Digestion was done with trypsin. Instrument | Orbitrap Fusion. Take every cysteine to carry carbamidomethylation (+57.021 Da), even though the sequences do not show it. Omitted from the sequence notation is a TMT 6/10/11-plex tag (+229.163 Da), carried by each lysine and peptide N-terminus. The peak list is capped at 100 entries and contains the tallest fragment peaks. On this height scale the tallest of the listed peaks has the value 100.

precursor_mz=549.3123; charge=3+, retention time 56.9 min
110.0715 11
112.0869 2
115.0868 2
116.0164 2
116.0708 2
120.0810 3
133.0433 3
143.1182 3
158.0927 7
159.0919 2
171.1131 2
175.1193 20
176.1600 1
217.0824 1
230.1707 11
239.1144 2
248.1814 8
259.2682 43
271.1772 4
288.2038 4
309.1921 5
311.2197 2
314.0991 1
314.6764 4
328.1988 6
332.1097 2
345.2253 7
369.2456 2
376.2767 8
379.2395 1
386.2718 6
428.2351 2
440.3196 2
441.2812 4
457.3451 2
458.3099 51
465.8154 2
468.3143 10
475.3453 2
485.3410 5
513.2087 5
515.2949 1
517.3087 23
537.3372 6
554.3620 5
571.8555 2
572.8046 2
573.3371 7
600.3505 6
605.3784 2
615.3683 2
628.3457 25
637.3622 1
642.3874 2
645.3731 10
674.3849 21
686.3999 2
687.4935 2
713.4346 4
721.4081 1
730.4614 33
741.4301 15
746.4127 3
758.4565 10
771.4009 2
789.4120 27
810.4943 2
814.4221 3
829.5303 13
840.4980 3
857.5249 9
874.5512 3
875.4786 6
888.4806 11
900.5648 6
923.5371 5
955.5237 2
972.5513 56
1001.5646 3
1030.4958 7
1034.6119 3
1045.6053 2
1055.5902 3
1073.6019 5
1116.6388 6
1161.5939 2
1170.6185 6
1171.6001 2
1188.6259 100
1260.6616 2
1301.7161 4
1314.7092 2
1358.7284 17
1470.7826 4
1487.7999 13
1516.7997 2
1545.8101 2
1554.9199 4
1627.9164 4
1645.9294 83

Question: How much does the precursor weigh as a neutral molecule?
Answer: Multiplying (m/z − 1.00728) by 3 gives a neutral mass of 1644.915 Da.

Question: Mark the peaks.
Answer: 175.12 y1+, 288.20 y2+, 345.23 y3+, 458.31 y4+, 573.34 y5+, 674.38 y6+, 789.41 y7+, 888.48 y8+, 1001.56 y9+, 1161.59 y10+, 1260.66 y11+, 386.27 b1+, 485.34 b2+, 645.37 b3+, 758.46 b4+, 857.52 b5+, 972.55 b6+, 1073.60 b7+, 1188.63 b8+, 1301.72 b9+, 1358.73 b10+, 158.09 y1-NH3+, 271.18 y2-NH3+, 328.20 y3-NH3+, 441.28 y4-NH3+, 771.40 y7-H2O+, 468.31 b2-NH3+, 628.35 b3-NH3+, 314.68 b3-NH3++, 741.43 b4-NH3+, 840.50 b5-NH3+, 955.52 b6-NH3+, 1055.59 b7-H2O+, 1170.62 b8-H2O+, 1171.60 b8-NH3+, 457.35 a2+, 730.46 a4+, 829.53 a5+, 1045.61 a7+, 1645.93 precursor+, 143.12 internal IG-CO, 171.11 internal IG, 217.08 internal DT, 314.10 internal DTD-H2O, 332.11 internal DTD, 112.09 immonium R-NH3, 133.04 immonium C(cam), 230.17 tag ion

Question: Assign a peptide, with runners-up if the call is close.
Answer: RVCLVDTDIGLR
Estimated probability: 0.99

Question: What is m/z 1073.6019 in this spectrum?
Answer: The peak at m/z 1073.6019 is assigned to b7+, which represents the first 7 residues (RVCLVDT), charge 1+.

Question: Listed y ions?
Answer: y1, y2, y3, y4, y5, y6, y7, y8, y9, y10 and y11.

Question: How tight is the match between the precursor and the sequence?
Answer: The expected m/z is 549.3134, making the error -2.0 ppm.

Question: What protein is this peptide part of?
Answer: Septum site-determining protein MinD (minD, Q01464), residues 33 to 44.